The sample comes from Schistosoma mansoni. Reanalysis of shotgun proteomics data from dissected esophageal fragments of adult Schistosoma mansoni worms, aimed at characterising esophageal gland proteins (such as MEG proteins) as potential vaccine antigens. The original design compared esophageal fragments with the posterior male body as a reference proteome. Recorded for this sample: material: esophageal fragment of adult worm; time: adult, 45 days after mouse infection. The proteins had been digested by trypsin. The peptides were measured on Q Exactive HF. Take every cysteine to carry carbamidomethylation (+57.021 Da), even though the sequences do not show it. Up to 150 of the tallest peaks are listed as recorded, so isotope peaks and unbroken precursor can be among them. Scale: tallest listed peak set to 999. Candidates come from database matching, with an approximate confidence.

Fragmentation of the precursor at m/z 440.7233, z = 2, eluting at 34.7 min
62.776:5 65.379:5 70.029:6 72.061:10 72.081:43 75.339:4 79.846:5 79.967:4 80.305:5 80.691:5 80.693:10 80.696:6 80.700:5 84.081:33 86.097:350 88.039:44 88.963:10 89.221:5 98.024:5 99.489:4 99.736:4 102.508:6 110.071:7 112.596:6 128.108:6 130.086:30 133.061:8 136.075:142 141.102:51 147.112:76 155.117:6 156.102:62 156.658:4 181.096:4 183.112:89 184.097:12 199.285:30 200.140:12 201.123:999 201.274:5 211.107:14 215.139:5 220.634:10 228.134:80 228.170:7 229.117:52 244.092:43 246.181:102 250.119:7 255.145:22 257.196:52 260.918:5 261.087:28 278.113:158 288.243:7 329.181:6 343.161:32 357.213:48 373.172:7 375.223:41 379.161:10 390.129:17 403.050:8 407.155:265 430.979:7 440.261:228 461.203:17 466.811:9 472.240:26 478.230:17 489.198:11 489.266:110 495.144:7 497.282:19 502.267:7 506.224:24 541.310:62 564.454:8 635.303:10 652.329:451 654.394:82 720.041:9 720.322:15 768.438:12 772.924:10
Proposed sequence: DIYNEVK
Match probability: 0.99
Error: -2.0 ppm | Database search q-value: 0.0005 | Source protein: Antigen Sm21.7 (SM21.7, P32070) | Residues: 116-122 | Taxon: Schistosoma mansoni | Measured neutral mass: 879.432 Da
Assigned peaks: 72.081 -> imm(V), 84.081 -> imm(K-NH3), 86.097 -> imm(L/I), 88.039 -> a1+, 130.086 -> y1-NH3+, 136.075 -> imm(Y), 147.112 -> y1+, 201.123 -> a2+, 211.107 -> b2-H2O+, 228.170 -> y2-H2O+, 229.117 -> b2+, 244.092 -> int NE, 246.181 -> y2+, 250.119 -> int YN-CO, 278.113 -> int YN, 343.161 -> int NEV, 357.213 -> y3-H2O+, 375.223 -> y3+, 407.155 -> int YNE, 472.240 -> y4-NH3+, 478.230 -> a4+, 489.198 -> b4-NH3+, 489.266 -> y4+, 506.224 -> b4+, 635.303 -> y5-NH3+, 652.329 -> y5+
Probably mixed in: LNLTPAPR [z=2] - 228.134 -> b2+, 440.261 -> y4+, 541.310 -> y5+, 654.394 -> y6+, 768.438 -> y7+